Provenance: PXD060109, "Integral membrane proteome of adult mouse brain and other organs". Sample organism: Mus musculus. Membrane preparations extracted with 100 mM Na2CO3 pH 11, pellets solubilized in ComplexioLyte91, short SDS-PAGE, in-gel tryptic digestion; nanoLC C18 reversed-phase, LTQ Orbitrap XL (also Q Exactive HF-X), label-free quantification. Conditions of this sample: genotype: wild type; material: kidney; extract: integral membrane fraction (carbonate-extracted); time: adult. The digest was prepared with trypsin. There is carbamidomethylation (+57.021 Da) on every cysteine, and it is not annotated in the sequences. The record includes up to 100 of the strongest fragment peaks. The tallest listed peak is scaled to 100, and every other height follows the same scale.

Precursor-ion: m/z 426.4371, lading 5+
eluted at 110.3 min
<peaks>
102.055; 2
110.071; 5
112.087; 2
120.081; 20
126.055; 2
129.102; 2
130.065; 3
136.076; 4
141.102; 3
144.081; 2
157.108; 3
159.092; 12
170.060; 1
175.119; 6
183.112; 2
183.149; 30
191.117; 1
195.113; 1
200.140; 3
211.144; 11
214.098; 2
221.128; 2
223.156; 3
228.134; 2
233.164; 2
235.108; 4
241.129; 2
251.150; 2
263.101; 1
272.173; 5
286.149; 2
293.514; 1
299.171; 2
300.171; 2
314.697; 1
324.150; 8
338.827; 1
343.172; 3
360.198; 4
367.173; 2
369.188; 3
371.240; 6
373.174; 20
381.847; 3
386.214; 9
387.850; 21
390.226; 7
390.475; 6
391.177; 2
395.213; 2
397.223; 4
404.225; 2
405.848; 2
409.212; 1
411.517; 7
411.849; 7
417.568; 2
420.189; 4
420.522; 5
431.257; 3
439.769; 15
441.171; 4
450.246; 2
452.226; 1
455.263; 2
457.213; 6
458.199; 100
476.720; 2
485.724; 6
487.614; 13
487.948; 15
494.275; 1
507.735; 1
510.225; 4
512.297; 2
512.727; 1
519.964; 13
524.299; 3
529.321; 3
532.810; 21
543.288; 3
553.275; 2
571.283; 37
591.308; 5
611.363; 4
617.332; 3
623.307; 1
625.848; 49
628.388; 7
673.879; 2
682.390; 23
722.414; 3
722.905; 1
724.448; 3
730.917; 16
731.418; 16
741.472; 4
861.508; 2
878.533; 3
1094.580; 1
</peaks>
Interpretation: REGDLPPLWWHIVTRPR
Chance of being right: 0.99
Alternatives: none
Modifications: none; Chemical formula: C99H150N30O23; Theoretical neutral mass: 2127.1490 Da; Bonds covered: 14 of 16; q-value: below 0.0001; Protein: NADH dehydrogenase [ubiquinone] 1 beta subcomplex subunit 9 (Ndufb9, Q9CQJ8); Protein positions: 159-175; Residues the ladder does not order: R1-E2, T14-R15
Fragment annotation: 102.055 immonium E | 110.071 immonium H | 112.087 immonium R-NH3 | 157.108 y1-H2O | 159.092 immonium W | 175.119 y1 | 183.149 int(LP-CO) | 195.113 int(PP) | 211.144 int(LP) | 223.156 int(HI-CO) | 251.150 int(HI) | 272.173 y2 | 286.149 b2 | 293.514 y7+++ | 300.171 int(LW) | 314.697 y5++ | 343.172 b3 | 371.240 y6++ | 397.223 int(PLW) | 417.568 y9+++ | 431.257 y7-NH3++ | 439.769 y7++ | 441.171 b4-NH3 | 455.263 y10+++ | 458.199 b4 | 487.614 y11+++ | 487.948 y11+++ M+1 | 494.275 int(PPLW) | 510.225 int(WWH) | 512.297 y4-NH3 | 519.964 y12+++ | 524.299 y8-NH3++ | 529.321 y4 | 532.810 y8++ | 543.288 a5 | 553.275 b5-H2O | 571.283 b5 | 611.363 y5-NH3 | 617.332 y9-NH3++ | 623.307 int(LWWH) | 625.848 y9++ | 628.388 y5 | 673.879 y10-NH3++ | 682.390 y10++ | 724.448 y6-NH3 | 730.917 y11++ | 731.418 y11++ M+1 | 741.472 y6 | 861.508 y7-NH3 | 878.533 y7